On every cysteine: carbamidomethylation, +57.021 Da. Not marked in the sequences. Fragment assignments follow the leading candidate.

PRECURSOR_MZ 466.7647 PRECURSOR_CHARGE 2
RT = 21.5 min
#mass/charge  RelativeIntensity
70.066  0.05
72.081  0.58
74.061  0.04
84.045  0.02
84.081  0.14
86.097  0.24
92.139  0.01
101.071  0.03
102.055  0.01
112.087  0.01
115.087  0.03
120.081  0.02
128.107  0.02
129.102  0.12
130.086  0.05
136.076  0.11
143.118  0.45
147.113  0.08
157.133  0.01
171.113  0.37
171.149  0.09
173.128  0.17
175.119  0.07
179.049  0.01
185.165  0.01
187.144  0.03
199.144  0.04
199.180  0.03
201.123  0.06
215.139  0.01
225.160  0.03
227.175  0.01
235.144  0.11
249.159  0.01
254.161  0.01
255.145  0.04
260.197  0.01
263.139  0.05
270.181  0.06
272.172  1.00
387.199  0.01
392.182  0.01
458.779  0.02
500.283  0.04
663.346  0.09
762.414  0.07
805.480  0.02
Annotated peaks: 175.119 y1 +R, 272.172 y2 +P, 387.199 y3 +D, 500.283 y4 +L, 663.346 y5 +Y, 762.414 y6 +V, 171.113 b2 +AV, 270.181 b3 +V, 254.161 y2-H2O, 255.145 y2-NH3, 143.118 a2, 171.149 internal-VV-CO, 199.144 internal-VV, 235.144 internal-VY-CO, 263.139 internal-VY, 392.182 internal-YLD, 70.066 imm. P, 72.081 imm. V, 86.097 imm. L/I, 112.087 imm. R-NH3, 136.076 imm. Y
Peptide call: AVVYLDPR (almost certain, 99%)
Error: +2.3 ppm
Share of listed intensity explained: 78%
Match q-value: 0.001
Organism: Thermoclostridium stercorarium
Measured neutral mass: 931.515 Da
Stretches of unproven order: A1-V2

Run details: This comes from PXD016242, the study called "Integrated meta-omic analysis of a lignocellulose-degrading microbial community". Conditions of this sample: organism: SEM1b microbial consortium (Ruminiclostridium thermocellum, Coprothermobacter proteolyticus, Methanothermobacter thermautotrophicus and others); material: cells from culture; medium: spruce cellulose medium; time: 38 h. Enzyme: trypsin. Mass spectrometer: Q Exactive. Fragmentation method: HCD.